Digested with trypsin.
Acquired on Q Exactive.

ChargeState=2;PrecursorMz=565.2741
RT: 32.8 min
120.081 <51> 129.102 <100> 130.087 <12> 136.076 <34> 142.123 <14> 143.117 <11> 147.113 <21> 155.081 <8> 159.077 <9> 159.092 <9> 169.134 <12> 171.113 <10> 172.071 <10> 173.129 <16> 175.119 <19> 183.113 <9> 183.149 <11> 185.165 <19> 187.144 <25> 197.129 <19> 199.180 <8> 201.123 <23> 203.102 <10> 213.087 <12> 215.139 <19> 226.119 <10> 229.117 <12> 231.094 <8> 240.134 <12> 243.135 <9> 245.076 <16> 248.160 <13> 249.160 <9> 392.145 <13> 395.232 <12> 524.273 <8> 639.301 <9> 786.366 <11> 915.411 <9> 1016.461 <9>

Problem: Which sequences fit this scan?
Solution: ITEFDEFTK, very strong

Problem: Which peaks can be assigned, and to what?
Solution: immonium F at 120.081; y1-H2O at 129.102; y1-NH3 at 130.087; y1 at 147.113; a2 at 187.144; b2-H2O at 197.129; b2 at 215.139; y2 at 248.160; internal EFD at 392.145; y3 at 395.232; y4 at 524.273; y5 at 639.301; y6 at 786.366; y7 at 915.411; y8 at 1016.461

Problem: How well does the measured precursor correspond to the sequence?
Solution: Calc. m/z 565.2742, error -0.2 ppm.